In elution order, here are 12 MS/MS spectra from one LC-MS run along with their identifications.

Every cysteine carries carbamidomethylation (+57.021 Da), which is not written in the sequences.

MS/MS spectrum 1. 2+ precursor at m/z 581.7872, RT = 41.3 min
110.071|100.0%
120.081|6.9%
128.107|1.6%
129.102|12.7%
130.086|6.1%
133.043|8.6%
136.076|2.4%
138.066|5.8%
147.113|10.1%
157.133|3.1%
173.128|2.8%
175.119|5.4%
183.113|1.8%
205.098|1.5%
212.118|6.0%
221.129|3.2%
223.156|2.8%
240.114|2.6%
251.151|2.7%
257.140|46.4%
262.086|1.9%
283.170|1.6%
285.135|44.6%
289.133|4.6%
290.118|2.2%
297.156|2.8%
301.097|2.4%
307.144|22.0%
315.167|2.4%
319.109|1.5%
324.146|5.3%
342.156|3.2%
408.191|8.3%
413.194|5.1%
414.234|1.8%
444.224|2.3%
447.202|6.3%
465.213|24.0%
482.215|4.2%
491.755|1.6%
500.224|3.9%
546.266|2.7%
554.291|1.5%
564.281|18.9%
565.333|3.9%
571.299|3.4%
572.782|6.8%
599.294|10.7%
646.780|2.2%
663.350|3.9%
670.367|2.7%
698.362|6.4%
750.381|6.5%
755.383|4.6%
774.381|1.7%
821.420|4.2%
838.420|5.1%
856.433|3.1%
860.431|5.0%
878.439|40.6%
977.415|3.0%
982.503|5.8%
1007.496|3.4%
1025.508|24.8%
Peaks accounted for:
mz,ion
147.113,y1 +K
307.144,y2 +C
408.191,y3 +T
465.213,y4 +G
564.281,y5 +V
663.350,y6 +V
750.381,y7 +S
821.420,y8 +A
878.439,y9 +G
1025.508,y10 +F
285.135,b2 +HF
342.156,b3 +G
413.194,b4 +A
500.224,b5 +S
599.294,b6 +V
698.362,b7 +V
755.383,b8 +G
856.433,b9 +T
129.102,y1-18
130.086,y1-17
289.133,y2-18
290.118,y2-17
447.202,y4-18
546.266,y5-18
860.431,y9-18
1007.496,y10-18
324.146,b3-18
482.215,b5-18
838.420,b9-18
257.140,a2
571.299,a6
670.367,a7
572.782,p-18^2
205.098,int FG
262.086,int TC
301.097,int GTC-18
315.167,int GASV
319.109,int GTC
110.071,imm. H
120.081,imm. F
133.043,imm. C(cam)
Candidate peptides:
- HFGASVVGTCK - 99%
Protein match: Reductive dehalogenase (GQ588_10330, A0A857DKG8); Organism: Dehalobacter restrictus

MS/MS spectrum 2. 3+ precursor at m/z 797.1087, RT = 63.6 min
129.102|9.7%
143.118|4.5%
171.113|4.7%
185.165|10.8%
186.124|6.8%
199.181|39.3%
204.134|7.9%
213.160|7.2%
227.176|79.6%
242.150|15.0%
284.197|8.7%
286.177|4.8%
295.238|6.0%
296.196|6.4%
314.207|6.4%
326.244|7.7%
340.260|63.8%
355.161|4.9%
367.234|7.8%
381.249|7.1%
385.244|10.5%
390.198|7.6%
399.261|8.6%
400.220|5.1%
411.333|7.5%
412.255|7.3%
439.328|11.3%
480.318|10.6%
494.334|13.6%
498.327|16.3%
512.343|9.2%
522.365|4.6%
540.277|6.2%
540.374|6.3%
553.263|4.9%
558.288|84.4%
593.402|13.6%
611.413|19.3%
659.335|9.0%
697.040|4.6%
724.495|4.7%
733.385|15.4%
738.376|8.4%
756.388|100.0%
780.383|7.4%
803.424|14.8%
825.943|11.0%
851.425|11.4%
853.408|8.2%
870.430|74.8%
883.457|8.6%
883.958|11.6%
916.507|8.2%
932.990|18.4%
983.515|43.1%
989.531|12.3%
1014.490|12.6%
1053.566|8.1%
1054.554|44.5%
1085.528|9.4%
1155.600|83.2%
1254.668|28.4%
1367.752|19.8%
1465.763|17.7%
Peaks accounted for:
mz,ion
803.424,y7
916.507,y8 +L
1053.566,y9 +H
1465.763,y13
733.385,y13^2
825.943,y15^2 +GK
883.457,y16^2 +D
932.990,y17^2 +V
989.531,y18^2 +I
171.113,b2 +GL
284.197,b3 +L
412.255,b4 +Q
143.118,a2
883.958,y16^2 M+1
Candidate peptides:
- GLLQIVDGKPSVEHLSAEEVLR - 90%
Protein match: 4Fe-4S ferredoxin-type domain-containing protein (GQ588_06375, A0A857DHB8); Organism: Dehalobacter restrictus
Further peaks fit a co-eluting peptide: LILVTAINPTPAGEGK, charge 2, m/z 797.46; its peaks: y2 204.134, b2 227.176, b3 340.260, y4 390.198, b4 439.328, b5 540.374, y6 558.288, b6 611.413, y7 659.335, b7 724.495, y8 756.388, y9 870.430, y10 983.515, y11 1054.554, y12 1155.600, y13 1254.668, y14 1367.752

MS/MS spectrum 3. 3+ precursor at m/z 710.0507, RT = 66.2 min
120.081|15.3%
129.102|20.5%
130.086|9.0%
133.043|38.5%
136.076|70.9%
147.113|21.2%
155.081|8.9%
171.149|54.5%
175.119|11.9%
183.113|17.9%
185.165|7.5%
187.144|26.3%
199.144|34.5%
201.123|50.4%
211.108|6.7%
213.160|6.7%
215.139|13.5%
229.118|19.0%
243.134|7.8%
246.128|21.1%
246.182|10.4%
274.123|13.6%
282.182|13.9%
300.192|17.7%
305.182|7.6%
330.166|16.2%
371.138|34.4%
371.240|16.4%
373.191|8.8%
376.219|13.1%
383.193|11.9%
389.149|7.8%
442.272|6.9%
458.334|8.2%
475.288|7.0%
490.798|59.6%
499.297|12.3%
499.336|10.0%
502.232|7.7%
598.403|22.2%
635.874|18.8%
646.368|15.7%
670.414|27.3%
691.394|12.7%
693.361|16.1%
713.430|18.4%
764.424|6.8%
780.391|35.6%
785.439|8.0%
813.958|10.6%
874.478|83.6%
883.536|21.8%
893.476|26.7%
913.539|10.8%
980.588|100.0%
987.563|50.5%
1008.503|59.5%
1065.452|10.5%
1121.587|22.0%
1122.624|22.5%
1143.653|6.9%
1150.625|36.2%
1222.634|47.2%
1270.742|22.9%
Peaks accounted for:
mz,ion
147.113,y1 +K
246.182,y2 +V
458.334,y4 +VL
670.414,y6 +PD
785.439,y7 +D
913.539,y8 +K
1270.742,y11 +PFI
635.874,y11^2
764.424,y13^2 +EQ
813.958,y14^2 +V
229.118,b2 +EV
389.149,b3 +C
502.232,b4 +L
129.102,y1-18
130.086,y1-17
691.394,y12-17^2
211.108,b2-18
371.138,b3-18
201.123,a2
373.191,int VCL
120.081,imm. F
133.043,imm. C(cam)
Candidate peptides:
- EVCLVEQPFIKDPDVLVK - 99%
Protein match: Elongation factor Ts (tsf, A0A857DHD2); Organism: Dehalobacter restrictus
Further peaks fit a co-eluting peptide: RTIQFLDLYPGLDVKPVR, charge 3, m/z 710.74; its peaks: y1 175.119, b3 371.240, b4 499.297, y4 499.336, y5 598.403, b5 646.368, y6 713.430, b7 874.478, y8 883.536, y9 980.588, b8 987.563, y10 1143.653, b9 1150.625

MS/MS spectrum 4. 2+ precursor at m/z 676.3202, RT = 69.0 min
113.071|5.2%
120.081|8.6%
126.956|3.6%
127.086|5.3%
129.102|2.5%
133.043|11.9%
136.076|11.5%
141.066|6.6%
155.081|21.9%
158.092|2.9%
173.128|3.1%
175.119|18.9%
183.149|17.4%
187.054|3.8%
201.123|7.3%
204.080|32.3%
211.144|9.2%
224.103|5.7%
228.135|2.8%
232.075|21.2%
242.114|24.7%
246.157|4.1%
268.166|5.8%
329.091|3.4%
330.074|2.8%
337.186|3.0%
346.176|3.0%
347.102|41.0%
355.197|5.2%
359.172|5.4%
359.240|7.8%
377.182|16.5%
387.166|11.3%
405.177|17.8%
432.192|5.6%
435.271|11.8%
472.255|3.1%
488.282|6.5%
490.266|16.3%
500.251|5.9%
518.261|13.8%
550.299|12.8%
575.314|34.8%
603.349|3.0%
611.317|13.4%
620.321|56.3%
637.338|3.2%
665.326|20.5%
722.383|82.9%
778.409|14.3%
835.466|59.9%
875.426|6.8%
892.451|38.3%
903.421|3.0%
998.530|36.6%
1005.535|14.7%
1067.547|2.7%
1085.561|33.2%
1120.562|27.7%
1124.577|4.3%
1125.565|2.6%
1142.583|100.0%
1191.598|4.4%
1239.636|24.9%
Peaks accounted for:
mz,ion
175.119,y1 +R
435.271,y3 +FL
550.299,y4 +D
665.326,y5 +D
778.409,y6 +L
892.451,y7 +N
1005.535,y8 +I
1120.562,y9 +D
1191.598,y10 +A
232.075,b2 +CA
347.102,b3 +D
158.092,y1-17
875.426,y7-17
329.091,b3-18
133.043,a1
204.080,a2
120.081,imm. F
Candidate peptides:
- CADINLDDFLR - 99%
Protein match: Serine--tRNA ligase (serS, A0A857DFW0); Organism: Dehalobacter restrictus
Further peaks fit a co-eluting peptide: LPGSYLFSEIAR, charge 2, m/z 676.87; its peaks: b2 211.144, y2 246.157, b3 268.166, b4 355.197, y3 359.240, y4 488.282, b5 518.261, y5 575.314, y6 722.383, y7 835.466, y8 998.530, y9 1085.561, y10 1142.583, y11 1239.636

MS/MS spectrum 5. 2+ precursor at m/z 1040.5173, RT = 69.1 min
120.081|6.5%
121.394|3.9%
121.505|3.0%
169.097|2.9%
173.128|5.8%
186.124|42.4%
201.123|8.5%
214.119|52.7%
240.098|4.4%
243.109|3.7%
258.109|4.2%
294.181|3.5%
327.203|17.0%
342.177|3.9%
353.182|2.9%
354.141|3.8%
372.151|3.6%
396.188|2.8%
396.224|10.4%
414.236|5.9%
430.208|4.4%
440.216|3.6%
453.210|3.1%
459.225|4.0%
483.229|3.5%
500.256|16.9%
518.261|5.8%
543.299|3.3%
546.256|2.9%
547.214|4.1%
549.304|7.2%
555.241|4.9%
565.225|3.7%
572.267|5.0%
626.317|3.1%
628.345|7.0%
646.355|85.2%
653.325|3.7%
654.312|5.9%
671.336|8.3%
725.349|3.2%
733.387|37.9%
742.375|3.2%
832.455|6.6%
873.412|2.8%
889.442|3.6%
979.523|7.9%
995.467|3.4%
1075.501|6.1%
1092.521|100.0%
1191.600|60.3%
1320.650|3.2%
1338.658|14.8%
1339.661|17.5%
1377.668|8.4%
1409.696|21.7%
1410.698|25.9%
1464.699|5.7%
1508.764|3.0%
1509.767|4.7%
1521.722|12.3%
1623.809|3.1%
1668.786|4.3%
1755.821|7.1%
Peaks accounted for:
mz,ion
500.256,y5
995.467,y10
1092.521,y11 +P
1191.600,y12 +V
1338.658,y13 +F
1409.696,y14 +A
1508.764,y15 +V
201.123,b2 +SL
572.267,b5 +EQN
671.336,b6 +V
742.375,b7 +A
889.442,b8 +F
483.229,y5-17
1075.501,y11-17
1320.650,y13-18
440.216,b4-18
555.241,b5-17
653.325,b6-18
654.312,b6-17
725.349,b7-17
173.128,a2
342.177,int QNV
354.141,int EQN-18
372.151,int EQN
120.081,imm. F
1339.661,y13 M+1
1410.698,y14 M+1
1509.767,y15 M+1
Candidate peptides:
- SLEQNVAFVPGGSFFPNGGR - 90%
Protein match: Aminotransferase class I/II-fold pyridoxal phosphate-dependent enzyme (GQ588_08270, A0A857DJT4); Organism: Dehalobacter restrictus

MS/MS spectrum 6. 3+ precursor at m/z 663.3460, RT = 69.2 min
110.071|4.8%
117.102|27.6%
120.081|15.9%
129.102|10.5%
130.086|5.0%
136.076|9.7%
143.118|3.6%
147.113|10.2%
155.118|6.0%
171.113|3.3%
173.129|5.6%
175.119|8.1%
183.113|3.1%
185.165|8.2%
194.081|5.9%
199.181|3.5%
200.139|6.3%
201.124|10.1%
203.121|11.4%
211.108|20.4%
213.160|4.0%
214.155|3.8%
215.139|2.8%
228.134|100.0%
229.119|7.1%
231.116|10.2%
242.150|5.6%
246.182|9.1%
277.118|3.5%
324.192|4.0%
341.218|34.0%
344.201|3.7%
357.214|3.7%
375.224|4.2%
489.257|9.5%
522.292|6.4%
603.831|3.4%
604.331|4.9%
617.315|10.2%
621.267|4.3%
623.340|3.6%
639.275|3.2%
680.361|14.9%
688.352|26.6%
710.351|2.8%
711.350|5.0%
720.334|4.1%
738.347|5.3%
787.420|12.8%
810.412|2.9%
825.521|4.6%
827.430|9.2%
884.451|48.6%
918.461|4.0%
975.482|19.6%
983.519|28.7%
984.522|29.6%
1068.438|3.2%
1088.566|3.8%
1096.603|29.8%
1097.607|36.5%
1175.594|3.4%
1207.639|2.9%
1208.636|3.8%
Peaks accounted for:
mz,ion
175.119,y1 +R
489.257,y3 +WQ
617.315,y4 +Q
688.352,y5 +A
787.420,y6 +V
918.461,y7 +M
975.482,y8 +G
1088.566,y9 +L
1175.594,y10 +S
231.116,b2 +VM
344.201,b3 +I
203.121,a2
Candidate peptides:
- VMILNNQSLGMVAQWQR - 99%
Protein match: Acetolactate synthase (ilvB, A0A857DJ58); Organism: Dehalobacter restrictus
Further peaks fit a co-eluting peptide: VQLVGFGTFEVK, charge 2, m/z 662.37; its peaks: y1 147.113, b2 228.134, y2 246.182, b3 341.218, y3 375.224, y4 522.292, y5 623.340, y6 680.361, y7 827.430, y8 884.451, y9 983.519, y10 1096.603

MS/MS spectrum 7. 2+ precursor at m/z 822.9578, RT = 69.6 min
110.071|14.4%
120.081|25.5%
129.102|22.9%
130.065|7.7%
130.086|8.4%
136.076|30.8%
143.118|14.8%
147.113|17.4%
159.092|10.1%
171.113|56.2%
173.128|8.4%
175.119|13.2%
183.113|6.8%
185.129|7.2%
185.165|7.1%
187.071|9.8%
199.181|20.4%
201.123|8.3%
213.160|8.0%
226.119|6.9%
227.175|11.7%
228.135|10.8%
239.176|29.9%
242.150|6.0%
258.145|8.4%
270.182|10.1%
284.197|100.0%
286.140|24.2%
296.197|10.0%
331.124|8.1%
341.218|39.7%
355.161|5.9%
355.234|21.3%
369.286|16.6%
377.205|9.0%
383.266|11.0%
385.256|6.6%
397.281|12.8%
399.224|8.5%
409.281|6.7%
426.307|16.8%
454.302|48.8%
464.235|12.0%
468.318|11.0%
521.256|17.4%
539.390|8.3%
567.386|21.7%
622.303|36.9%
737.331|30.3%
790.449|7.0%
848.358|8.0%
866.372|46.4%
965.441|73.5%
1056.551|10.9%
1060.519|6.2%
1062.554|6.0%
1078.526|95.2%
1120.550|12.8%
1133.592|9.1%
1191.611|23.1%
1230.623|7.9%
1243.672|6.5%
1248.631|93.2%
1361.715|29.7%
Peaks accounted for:
mz,ion
147.113,y1 +K
377.205,y3 +TE
464.235,y4 +S
521.256,y5 +G
622.303,y6 +T
737.331,y7 +D
866.372,y8 +E
965.441,y9 +V
1078.526,y10 +I
1191.611,y11 +I
1248.631,y12 +G
1361.715,y13 +I
171.113,b2 +VA
284.197,b3 +I
397.281,b4 +I
454.302,b5 +G
567.386,b6 +I
129.102,y1-18
130.086,y1-17
258.145,y2-18
848.358,y8-18
1060.519,y10-18
1230.623,y12-18
143.118,a2
369.286,a4
426.307,a5
539.390,a6
185.129,int AI
185.165,int IV-28
199.181,int II-28
213.160,int IV
227.175,int II
355.234,int AIIG
383.266,int GIIV
Candidate peptides:
- VAIIGIIVEDTGSTEK - 99%
Protein match: Iron-only hydrogenase system regulator (GQ588_03785, A0A857DH35); Organism: Dehalobacter restrictus

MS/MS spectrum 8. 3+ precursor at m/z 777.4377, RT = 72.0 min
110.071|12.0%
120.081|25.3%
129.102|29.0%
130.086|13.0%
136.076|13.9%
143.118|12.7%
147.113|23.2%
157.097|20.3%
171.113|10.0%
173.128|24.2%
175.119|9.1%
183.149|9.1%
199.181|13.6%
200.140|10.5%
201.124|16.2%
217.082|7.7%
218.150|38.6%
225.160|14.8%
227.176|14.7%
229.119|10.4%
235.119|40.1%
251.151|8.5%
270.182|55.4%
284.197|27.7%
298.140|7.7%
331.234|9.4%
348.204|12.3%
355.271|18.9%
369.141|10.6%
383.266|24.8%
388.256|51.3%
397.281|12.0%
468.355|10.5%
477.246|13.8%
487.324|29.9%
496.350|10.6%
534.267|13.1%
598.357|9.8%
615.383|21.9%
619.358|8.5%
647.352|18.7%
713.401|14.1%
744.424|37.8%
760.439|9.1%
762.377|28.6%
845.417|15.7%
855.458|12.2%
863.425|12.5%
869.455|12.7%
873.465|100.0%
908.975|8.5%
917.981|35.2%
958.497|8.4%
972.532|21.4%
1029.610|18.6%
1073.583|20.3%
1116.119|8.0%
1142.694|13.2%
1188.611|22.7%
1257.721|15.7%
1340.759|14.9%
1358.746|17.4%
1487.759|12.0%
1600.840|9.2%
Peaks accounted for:
mz,ion
147.113,y1 +K
218.150,y2 +A
331.234,y3 +I
388.256,y4 +G
487.324,y5 +V
615.383,y6 +Q
744.424,y7 +E
873.465,y8 +E
972.532,y9 +V
1073.583,y10 +T
1188.611,y11 +D
1487.759,y14 +EGI
1600.840,y15 +L
869.455,y16^2 +H
917.981,y17^2 +P
1116.119,y21^2
157.097,b2 +VG
270.182,b3 +L
383.266,b4 +L
496.350,b5 +L
1029.610,b10
1142.694,b11 +I
1257.721,b12 +D
130.086,y1-17
200.140,y2-18
201.124,y2-17
598.357,y6-17
855.458,y8-18
908.975,y17-18^2
1340.759,b13-18
129.102,a2
355.271,a4
468.355,a5
143.118,int GL-28
171.113,int GL
199.181,int LL-28
217.082,int DT
227.176,int LL
229.119,int ID
235.119,int PH
251.151,int HL
284.197,int GLL
348.204,int LPH
397.281,int GLLL
477.246,int PHLE
534.267,int PHLEG
647.352,int PHLEGI
110.071,imm. H
Candidate peptides:
- VGLLLPHLEGIDTVEEQVGIAK - 99%

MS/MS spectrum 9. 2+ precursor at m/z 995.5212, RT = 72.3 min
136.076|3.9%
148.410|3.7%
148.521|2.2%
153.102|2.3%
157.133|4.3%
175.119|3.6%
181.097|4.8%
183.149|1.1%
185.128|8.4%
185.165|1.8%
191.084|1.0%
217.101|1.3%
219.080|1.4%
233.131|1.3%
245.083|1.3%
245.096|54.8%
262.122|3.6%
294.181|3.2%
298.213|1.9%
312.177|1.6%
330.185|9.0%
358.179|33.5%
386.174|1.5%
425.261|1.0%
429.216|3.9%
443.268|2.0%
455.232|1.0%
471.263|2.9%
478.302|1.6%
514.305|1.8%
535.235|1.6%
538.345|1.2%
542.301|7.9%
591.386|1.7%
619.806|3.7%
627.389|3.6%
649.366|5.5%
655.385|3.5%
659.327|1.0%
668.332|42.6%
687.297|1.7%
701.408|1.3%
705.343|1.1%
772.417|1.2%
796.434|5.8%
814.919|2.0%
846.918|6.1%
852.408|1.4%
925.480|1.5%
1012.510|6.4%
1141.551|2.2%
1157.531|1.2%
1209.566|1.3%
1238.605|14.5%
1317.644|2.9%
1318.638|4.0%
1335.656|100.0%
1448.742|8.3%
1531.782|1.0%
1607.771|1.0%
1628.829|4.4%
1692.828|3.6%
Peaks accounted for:
mz,ion
175.119,y1 +R
649.366,y5
796.434,y6 +F
925.480,y7 +E
1012.510,y8 +S
1141.551,y9 +E
1238.605,y10 +P
619.806,y10^2
1335.656,y11 +P
668.332,y11^2
1448.742,y12 +I
1692.828,y14 +PM[Oxidation]
846.918,y14^2
185.128,b2 +AL
298.213,b3 +L
542.301,b5 +PM[Oxidation]
655.385,b6 +I
1317.644,y11-18
1318.638,y11-17
659.327,y11-18^2
1531.782,y13-64
1628.829,y14-64
814.919,y14-64^2
478.302,b5-64
591.386,b6-64
157.133,a2
514.305,a5
627.389,a6
217.101,int PM[Oxidation]-28
245.096,int PM[Oxidation]
358.179,int LPM[Oxidation]
455.232,int PM[Oxidation]IP
471.263,int LLPM[Oxidation]
687.297,int PPESEF
136.076,imm. Y
Candidate peptides:
- ALLPM[Oxidation]IPPESEFPYTLR - 99%
Protein match: Polyribonucleotide nucleotidyltransferase (pnp, A0A857DHG3); Organism: Dehalobacter restrictus

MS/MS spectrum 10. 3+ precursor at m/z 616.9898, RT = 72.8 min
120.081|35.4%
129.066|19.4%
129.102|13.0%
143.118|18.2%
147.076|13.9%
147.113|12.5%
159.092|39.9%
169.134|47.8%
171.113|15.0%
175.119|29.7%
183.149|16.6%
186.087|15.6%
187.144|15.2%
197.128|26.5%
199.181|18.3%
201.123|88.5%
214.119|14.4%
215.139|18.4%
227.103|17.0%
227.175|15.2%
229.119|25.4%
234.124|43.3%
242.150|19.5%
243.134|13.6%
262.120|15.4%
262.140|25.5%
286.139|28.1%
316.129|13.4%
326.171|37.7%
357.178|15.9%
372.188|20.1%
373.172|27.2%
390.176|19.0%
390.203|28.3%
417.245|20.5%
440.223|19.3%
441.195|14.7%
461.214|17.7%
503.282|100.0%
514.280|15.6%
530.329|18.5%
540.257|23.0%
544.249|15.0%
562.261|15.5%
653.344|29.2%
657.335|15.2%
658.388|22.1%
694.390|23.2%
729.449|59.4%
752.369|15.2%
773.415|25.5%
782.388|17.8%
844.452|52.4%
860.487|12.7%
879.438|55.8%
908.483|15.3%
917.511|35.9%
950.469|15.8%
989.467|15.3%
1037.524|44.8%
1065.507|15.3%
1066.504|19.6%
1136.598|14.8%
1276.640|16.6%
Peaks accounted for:
mz,ion
147.113,y1 +K
262.140,y2 +D
503.282,y4 +LQ
729.449,y6 +LI
860.487,y7 +M
917.511,y8 +G
262.120,b2 +NF
390.176,b3 +Q
461.214,b4 +A
562.261,b5 +T
989.467,b9
129.102,y1-18
372.188,y3-18
373.172,y3-17
514.280,y9-18^2
544.249,b5-18
657.335,b6-18
234.124,a2
357.178,int LQD
120.081,imm. F
Candidate peptides:
- NFQATLEQGMLILQDK - 99%
Protein match: Alanine--tRNA ligase (alaS, A0A857DI90); Organism: Dehalobacter restrictus

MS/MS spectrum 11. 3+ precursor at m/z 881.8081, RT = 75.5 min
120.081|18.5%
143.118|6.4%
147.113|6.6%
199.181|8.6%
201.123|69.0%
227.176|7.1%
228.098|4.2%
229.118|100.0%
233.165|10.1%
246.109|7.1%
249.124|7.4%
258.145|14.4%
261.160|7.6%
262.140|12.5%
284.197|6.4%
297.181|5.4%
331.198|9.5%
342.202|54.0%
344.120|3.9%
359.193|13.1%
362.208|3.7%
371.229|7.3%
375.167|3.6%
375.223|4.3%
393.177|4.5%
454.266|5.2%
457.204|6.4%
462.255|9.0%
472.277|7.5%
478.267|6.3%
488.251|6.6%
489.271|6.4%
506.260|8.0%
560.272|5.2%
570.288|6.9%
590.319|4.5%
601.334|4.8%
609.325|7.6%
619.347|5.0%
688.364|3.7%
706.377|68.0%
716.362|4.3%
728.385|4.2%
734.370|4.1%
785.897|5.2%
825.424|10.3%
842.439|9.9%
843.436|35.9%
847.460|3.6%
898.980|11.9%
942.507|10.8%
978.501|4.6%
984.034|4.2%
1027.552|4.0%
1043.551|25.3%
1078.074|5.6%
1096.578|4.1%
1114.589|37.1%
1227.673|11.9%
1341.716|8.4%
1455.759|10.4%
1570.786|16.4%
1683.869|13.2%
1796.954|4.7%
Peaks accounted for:
mz,ion
147.113,y1 +K
262.140,y2 +D
375.223,y3 +I
462.255,y4 +S
609.325,y5 +F
706.377,y6 +P
843.436,y7 +H
942.507,y8 +V
1043.551,y9 +T
1114.589,y10 +A
1227.673,y11 +L
1341.716,y12 +N
1455.759,y13 +N
728.385,y13^2
1570.786,y14 +D
785.897,y14^2
1683.869,y15 +L
842.439,y15^2
1796.954,y16 +I
898.980,y16^2
984.034,y18^2 +GI
1027.552,y19^2 +S
1078.074,y20^2 +T
229.118,b2 +DL
342.202,b3 +L
489.271,b4 +F
590.319,b5 +T
734.370,b7 +SG
847.460,b8 +I
688.364,y6-18
825.424,y7-18
1096.578,y10-18
716.362,b7-18
201.123,a2
199.181,int LL-28
227.176,int LL
228.098,int TSG-18
233.165,int LF-28
246.109,int TSG
249.124,int FT
258.145,int SGI
261.160,int LF
284.197,int GII
344.120,int DNN
359.193,int TSGI
362.208,int LFT
371.229,int SGII
393.177,int FTSG
457.204,int LDNN
560.272,int PFSID
120.081,imm. F
Candidate peptides:
- DLLFTSGIILDNNLATVHPFSIDK - 99%
Protein match: Nickel-dependent hydrogenase large subunit (GQ588_03000, A0A857DEJ3); Organism: Dehalobacter restrictus

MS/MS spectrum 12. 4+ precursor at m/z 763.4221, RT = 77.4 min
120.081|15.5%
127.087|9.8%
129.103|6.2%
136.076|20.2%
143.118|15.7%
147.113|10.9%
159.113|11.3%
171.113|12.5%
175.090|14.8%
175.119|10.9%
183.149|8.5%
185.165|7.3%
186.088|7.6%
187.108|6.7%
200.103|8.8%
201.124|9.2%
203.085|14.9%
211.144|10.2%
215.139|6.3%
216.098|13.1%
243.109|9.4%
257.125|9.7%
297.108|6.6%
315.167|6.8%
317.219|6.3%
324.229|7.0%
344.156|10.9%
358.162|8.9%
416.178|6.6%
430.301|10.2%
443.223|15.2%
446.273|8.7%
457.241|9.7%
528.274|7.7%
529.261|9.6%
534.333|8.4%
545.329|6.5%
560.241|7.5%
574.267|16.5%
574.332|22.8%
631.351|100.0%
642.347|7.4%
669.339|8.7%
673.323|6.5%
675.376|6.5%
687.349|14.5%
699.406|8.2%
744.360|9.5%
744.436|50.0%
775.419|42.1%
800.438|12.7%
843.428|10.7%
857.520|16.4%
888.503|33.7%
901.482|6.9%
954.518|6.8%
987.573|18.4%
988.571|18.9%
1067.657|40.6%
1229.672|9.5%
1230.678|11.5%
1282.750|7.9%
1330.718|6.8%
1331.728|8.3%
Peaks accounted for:
mz,ion
175.119,y1 +R
446.273,y4 +ALS
574.332,y6 +GA
631.351,y7 +G
744.436,y8 +L
857.520,y9 +I
1067.657,y11 +PL
534.333,y11^2
1282.750,y13 +NT
187.108,b2 +SV
315.167,b3 +Q
443.223,b4 +Q
574.267,b5 +M
687.349,b6 +L
800.438,b7 +L
901.482,b8 +T
669.339,b6-18
954.518,b9-18
159.113,a2
143.118,int GI-28
171.113,int GI
183.149,int PL-28
186.088,int GGA
200.103,int AQ
201.124,int LS
211.144,int PL
215.139,int LT
216.098,int NT
257.125,int QQ
324.229,int PLI
416.178,int TAQD
Candidate peptides:
- SVQQMLLTAQDLQAAGINTPLILGGAALSR - 99%
Protein match: Methionine synthase (metH, A0A857DLU9); Organism: Dehalobacter restrictus
Further peaks fit a co-eluting peptide: AMLEDIAVLTGGQVITEDLGLK, charge 3, m/z 762.75; its peaks: y1 147.113, b2 203.085, y3 317.219, y4 430.301, y5 545.329, b5 560.241, b6 673.323, b7 744.360, y7 775.419, b8 843.428, y8 888.503, y9 987.573, y12 1229.672, y13 1330.718

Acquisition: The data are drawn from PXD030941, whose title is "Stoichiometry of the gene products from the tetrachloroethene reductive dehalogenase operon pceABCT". Sample source (organism): Dehalobacter restrictus. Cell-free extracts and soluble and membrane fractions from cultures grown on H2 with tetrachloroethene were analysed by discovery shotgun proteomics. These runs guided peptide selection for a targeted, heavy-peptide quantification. Enzyme: trypsin. The instrument was Orbitrap Exploris 480, and the fragmentation method was HCD.